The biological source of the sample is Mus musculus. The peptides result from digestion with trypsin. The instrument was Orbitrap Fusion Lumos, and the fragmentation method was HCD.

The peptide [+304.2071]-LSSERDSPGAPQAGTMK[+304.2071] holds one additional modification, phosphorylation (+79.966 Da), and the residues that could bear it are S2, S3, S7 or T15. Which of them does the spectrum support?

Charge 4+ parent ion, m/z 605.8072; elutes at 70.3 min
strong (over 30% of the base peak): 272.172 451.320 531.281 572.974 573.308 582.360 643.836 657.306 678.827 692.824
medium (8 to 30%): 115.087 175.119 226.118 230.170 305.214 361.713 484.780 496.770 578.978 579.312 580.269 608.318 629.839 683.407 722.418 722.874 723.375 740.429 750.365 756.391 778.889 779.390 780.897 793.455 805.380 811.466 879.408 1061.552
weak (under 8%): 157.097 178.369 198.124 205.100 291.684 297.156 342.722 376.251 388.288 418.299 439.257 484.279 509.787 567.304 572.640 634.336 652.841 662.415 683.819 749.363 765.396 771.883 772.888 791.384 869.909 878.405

The peptide is [+304.2071]-LSSERDS[+79.9663]PGAPQAGTMK[+304.2071], with the modification on S7. Ion evidence (b5++ at 439.257 and b6++ at 496.770) fits S7, not S3. b5++ at 439.257 and b6++ at 496.770 can be explained by S7 but not by S2. The ion evidence from b9++ at 657.306, b10++ at 692.824 and b12++ at 805.380 matches a modified S7 and not a modification on T15.

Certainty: almost certain, 98%
Marked peaks: int. PQ-CO at 198.12; int. PQ at 226.12; y2++ at 291.68; int. APQ at 297.16; tag ion at 305.21; y4-H2O++ at 361.71; b1+ at 418.30; b5++ at 439.26; y1+ at 451.32; b6++ at 496.77; y7-H2O++ at 509.79; b7-H3PO4++ at 531.28; b7++ at 580.27; y2+ at 582.36; b9-H3PO4++ at 608.32; b10-H3PO4++ at 643.84; b9++ at 657.31; y3+ at 683.41; b10-H2O++ at 683.82; b10++ at 692.82; y4-H2O+ at 722.42; y12-H3PO4++ at 723.38; y4+ at 740.43; b12-H3PO4++ at 756.39; y5-H2O+ at 793.46; b12++ at 805.38; y5+ at 811.47; b7-H3PO4+ at 1061.55